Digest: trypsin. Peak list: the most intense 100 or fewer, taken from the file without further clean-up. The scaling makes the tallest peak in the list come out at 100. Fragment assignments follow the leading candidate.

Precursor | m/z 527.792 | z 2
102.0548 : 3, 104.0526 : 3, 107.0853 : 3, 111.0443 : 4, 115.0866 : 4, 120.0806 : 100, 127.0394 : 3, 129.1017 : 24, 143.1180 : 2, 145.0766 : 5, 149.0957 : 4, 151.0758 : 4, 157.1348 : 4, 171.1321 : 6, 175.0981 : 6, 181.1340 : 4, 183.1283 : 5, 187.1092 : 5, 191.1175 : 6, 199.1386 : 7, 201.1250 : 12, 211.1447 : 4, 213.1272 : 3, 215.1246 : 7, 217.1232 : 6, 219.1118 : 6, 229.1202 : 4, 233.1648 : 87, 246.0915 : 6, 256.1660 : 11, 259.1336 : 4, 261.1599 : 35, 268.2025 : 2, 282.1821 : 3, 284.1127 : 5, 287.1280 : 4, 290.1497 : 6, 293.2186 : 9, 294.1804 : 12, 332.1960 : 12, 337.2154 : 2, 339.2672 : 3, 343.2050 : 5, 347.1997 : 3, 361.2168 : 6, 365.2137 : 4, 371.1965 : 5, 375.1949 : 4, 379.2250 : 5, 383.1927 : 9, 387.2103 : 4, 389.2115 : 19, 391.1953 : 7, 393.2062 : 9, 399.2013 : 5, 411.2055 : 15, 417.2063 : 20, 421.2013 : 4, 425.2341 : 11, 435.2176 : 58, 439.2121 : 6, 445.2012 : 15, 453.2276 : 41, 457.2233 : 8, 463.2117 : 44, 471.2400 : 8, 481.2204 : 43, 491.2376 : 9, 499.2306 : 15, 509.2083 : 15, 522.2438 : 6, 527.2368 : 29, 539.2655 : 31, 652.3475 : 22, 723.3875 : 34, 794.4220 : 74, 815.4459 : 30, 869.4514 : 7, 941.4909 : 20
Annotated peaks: 120.0806 [imm(F)], 233.1648 [a2], 794.4220 [y7], 261.1599 [b2], 723.3875 [y6], 539.2655 [y4], 129.1017 [y1-H2O], 652.3475 [y5], 941.4909 [y8], 294.1804 [y2], 332.1960 [b3], 256.1660 [AAI internal], 391.1953 [y3-NH3], 191.1175 [FA-CO internal], 246.0915 [MN internal], 290.1497 [FAA internal], 522.2438 [y4-NH3], 219.1118 [FA internal], 104.0526 [imm(M)]
Proposed sequence: LFAAIMNFK, 99%
Modified residues: none | Matched intensity: 46% | Residues whose order the peaks leave open: M6-N7, F8-K9